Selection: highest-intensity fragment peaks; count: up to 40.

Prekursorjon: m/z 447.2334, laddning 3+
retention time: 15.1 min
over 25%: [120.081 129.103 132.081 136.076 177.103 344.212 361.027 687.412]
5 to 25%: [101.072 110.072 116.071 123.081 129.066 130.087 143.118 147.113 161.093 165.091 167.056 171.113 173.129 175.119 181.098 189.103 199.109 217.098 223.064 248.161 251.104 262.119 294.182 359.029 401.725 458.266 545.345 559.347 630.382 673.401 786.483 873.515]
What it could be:
1) TSDYSLQLREK [0.99]
Mods: none
Elemental formula: C57H94N16O21
Monoisotopic mass: 1338.6779 Da
Precursor mass error: +0.3 ppm
Intensity explained: 25%
Backbone bonds with an ion: 5 of 10
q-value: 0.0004
Protein: Small ribosomal subunit protein uS4 (rpsD, A0A0K2G9P3)
Fragment annotation: y1-H2O = 129.103 | Y immonium = 136.076 | a2 = 161.093 | y1 = 147.113 | y5 = 673.401 | y1-NH3 = 130.087 | y7 = 873.515 | Q immonium = 101.072 | y4 = 545.345 | y6 = 786.483

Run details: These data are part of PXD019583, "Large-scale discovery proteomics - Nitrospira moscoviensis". The sample was sourced from Nitrospira moscoviensis. Sample details: strain: M-1; genome: NZ_CP011801.1; material: cells; medium: NOB mineral salts medium with nitrite; setting: membrane bioreactor, steady state; extract: membrane protein fraction (DDM solubilised). The digest was prepared with trypsin. Note that the instrument was Q Exactive.